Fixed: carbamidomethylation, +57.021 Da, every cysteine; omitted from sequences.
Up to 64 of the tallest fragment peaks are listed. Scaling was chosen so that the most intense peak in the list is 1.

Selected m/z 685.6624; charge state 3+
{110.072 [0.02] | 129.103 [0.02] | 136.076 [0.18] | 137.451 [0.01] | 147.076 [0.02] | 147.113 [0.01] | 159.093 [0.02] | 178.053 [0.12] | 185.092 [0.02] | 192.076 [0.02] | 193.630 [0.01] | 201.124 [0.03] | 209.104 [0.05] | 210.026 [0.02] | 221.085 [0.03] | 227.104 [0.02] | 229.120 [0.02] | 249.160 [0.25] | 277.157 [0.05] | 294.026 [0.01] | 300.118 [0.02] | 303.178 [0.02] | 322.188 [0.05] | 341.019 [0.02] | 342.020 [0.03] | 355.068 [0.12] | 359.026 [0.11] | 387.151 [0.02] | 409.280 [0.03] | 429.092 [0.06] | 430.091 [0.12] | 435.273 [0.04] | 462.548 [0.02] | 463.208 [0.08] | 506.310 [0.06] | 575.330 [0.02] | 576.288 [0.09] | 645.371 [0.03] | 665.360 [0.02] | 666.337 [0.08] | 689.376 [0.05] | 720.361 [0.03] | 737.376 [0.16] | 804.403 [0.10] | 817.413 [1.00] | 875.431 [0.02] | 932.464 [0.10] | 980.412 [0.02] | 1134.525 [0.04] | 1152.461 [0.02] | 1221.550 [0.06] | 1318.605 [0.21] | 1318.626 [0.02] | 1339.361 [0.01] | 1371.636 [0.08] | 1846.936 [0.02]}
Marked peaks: 110.072 = immonium H, 209.104 = b2, 300.118 = int. PSN[Deamidated], 303.178 = y2, 322.188 = b3, 387.151 = int. PSN[Deamidated]S, 435.273 = b4, 463.208 = y3, 506.310 = b5, 576.288 = y4, 666.337 = b6, 689.376 = y5, 737.376 = b7, 804.403 = y6, 875.431 = y7, 932.464 = y8, 1134.525 = y10, 1221.550 = y11, 1318.605 = y12, 1371.636 = y13-H2O
Assignment: AHILACAPSN[Deamidated]SGADLLCQR
P(correct): 95%
Not ruled out: none found
Modified residues: deamidation on N10
Formula: C84H139N27O29S2
Mass error: -1.0 ppm
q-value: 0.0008
Organism: Homo sapiens
Residues whose order the peaks leave open: A1-H2, N10-S11, Q18-R19

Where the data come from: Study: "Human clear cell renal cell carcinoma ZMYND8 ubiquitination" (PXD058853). The sample was taken from Homo sapiens. The digest was prepared with trypsin. MS used: LTQ Orbitrap Elite. Fragment peaks have been charge-reduced to 1+ wherever their charge could be determined.